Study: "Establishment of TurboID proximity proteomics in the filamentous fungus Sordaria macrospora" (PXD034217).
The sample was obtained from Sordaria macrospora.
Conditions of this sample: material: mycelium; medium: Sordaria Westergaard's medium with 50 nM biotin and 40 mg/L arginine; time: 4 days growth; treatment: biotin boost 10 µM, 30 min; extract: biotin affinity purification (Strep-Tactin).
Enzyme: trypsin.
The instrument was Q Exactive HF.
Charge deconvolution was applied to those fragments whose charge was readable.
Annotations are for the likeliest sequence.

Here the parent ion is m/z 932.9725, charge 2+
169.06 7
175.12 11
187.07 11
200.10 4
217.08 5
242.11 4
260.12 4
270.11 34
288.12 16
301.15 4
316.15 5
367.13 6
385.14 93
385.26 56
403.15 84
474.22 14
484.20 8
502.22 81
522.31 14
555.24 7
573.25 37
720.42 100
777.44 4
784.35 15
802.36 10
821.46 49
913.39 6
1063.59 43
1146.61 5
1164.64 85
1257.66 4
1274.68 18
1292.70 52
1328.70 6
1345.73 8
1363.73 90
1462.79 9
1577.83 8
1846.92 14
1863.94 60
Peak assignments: 175.12 (y1); 385.26 (y3); 522.31 (y4); 720.42 (y6); 821.46 (y7); 1063.59 (y9); 1164.64 (y10); 1292.70 (y11); 1363.73 (y12); 1577.83 (y14); 187.07 (b2); 288.12 (b3); 403.15 (b4); 502.22 (b5); 573.25 (b6); 802.36 (b8); 1274.68 (y11-H2O); 1345.73 (y12-H2O); 169.06 (b2-H2O); 270.11 (b3-H2O); 385.14 (b4-H2O); 484.20 (b5-H2O); 555.24 (b6-H2O); 784.35 (b8-H2O); 913.39 (b9-H2O); 260.12 (a3); 474.22 (a5); 200.10 (AQ internal); 217.08 (TD internal); 301.15 (AQT internal); 316.15 (TDV internal)
Interpretation: [+27.9949]-SATDVAQTELTPTHPIR
Reliability: more likely than not
Could also be: S[+27.9949]ATDVAQTELTPTHPIR [less likely]
The site of the modification is ambiguous.
Protein: 14-3-3 domain-containing protein (SMACR_04577, A0A8S9A2I6) | Measured neutral mass: 1863.930 Da